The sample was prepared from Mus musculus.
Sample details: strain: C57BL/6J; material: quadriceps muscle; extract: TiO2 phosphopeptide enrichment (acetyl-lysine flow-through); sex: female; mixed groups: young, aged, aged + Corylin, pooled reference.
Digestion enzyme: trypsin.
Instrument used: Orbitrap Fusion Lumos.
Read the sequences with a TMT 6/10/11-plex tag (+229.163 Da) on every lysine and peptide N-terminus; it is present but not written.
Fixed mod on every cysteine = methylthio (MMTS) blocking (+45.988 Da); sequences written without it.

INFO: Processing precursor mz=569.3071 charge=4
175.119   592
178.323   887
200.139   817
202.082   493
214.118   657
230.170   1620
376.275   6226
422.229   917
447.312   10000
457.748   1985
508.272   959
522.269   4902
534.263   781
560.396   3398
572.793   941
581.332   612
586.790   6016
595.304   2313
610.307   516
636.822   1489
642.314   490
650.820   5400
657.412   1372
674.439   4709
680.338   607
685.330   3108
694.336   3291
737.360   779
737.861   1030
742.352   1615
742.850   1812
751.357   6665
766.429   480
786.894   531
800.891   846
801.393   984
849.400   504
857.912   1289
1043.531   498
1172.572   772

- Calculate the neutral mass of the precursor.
  Result 2273.199 Da; calc: (m/z − 1.00728) × 4.

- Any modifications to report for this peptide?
  Nope.

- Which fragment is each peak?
  376.275,y1
447.312,y2
560.396,y3
674.439,y4
422.229,b5++
457.748,b6++
1043.531,b7
522.269,b7++
1172.572,b8
586.790,b8++
650.820,b9++
694.336,b10++
751.357,b11++
800.891,b12++
857.912,b13++
657.412,y4-NH3
685.330,b10-H2O++
742.352,b11-H2O++
742.850,b11-NH3++
849.400,b13-NH3++
202.082,int. SN
214.118,int. NV
230.170,tag ion
801.393,b12++ iso1

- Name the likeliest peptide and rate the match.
  - RQAEEAEEQSNVNLAK	0.99

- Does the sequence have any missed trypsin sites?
  Yes, 1: after R1.

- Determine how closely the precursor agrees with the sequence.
  Against the calculated m/z of 569.3077, the error is -1.1 ppm.

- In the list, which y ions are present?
  y1, y2, y3 and y4.

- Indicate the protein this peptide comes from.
  Myosin-4 (Myh4, Q5SX39), residues 1884 to 1899 (not unique: other genes encoding it, 1).